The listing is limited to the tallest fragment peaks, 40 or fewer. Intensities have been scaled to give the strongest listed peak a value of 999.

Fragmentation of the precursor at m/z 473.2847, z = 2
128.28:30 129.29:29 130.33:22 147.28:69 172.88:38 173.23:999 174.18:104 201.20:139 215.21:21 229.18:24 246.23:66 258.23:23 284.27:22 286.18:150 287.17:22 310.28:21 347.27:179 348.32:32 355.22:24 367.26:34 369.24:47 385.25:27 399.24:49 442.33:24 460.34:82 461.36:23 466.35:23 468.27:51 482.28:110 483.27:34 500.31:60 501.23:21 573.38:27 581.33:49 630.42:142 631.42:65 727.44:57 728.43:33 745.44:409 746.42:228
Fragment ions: 147.28 y1 +K; 246.23 y2 +V; 347.27 y3 +T; 460.34 y4 +L; 573.38 y5 +L; 630.42 y6 +G; 745.44 y7 +D; 201.20 b2 +SL; 229.18 y2-17; 442.33 y4-18; 727.44 y7-18; 355.22 b4-18; 468.27 b5-18; 581.33 b6-18; 173.23 a2; 461.36 y4+i; 631.42 y6+i; 746.42 y7+i
Proposed peptides: {"SLDGLLTVK": 0.99}
Error: +0.6 ppm
Explained intensity: 74%
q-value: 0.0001
From protein: Phage Tail Collar (Tery_1091, Q116W7)
Location: 383-391
Taxon: Trichodesmium erythraeum
Neutral mass: 944.555 Da
Residues whose order the peaks leave open: S1-L2

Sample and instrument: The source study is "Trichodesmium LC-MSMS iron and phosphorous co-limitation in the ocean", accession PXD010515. Sample: Trichodesmium erythraeum IMS101. Digested with trypsin. Spectra were acquired on Orbitrap Fusion. Fragments were measured at unit resolution, so match them within 0.5 m/z.